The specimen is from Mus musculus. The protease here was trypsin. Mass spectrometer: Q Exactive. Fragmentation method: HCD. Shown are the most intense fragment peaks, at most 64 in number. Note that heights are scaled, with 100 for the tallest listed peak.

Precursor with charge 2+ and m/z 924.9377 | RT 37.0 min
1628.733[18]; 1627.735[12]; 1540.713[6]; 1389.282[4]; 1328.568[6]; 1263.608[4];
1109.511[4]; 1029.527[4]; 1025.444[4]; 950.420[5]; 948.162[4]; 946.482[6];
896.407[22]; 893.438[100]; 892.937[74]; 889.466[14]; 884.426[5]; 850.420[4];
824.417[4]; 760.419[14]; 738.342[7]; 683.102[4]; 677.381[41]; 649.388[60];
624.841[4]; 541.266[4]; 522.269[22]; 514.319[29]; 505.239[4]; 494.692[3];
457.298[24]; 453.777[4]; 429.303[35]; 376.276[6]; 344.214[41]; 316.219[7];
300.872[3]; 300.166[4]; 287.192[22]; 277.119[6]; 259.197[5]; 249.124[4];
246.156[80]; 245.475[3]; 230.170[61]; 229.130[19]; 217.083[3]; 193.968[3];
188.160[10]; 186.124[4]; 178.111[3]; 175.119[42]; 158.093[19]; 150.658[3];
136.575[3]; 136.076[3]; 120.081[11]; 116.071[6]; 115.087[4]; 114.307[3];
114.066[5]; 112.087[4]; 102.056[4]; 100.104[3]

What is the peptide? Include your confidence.
[TMT6plex]-GGLGYM[Oxidation]EGTSEFEAR - very high

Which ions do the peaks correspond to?
immonium E = 102.056, immonium R-NH3 = 112.087, immonium F = 120.081, immonium Y = 136.076, y1-NH3 = 158.093, y1 = 175.119, int SE = 217.083, y2-NH3 = 229.130, whole tag = 230.170, y2 = 246.156, int EF-CO = 249.124, a1 = 259.197, int EF = 277.119, b1 = 287.192, a2 = 316.219, b2 = 344.214, a3 = 429.303, b3 = 457.298, y4-NH3 = 505.239, b4 = 514.319, y4 = 522.269, a5 = 649.388, b5 = 677.381, y6 = 738.342, b6-CH4SO = 760.419, b6 = 824.417, b7-CH4SO = 889.466, parent-CH4SO++ = 892.937, parent-CH4SO++ iso1 = 893.438, y8 = 896.407, b8-CH4SO = 946.482, b11-CH4SO = 1263.608, y12-CH4SO = 1328.568

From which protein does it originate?
Tyrosine-protein kinase BAZ1B (Baz1b, Q9Z277), residues 1069 to 1083.

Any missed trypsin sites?
None were missed.

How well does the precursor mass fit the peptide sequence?
The calculated m/z is 924.9354, so the error is +2.5 ppm.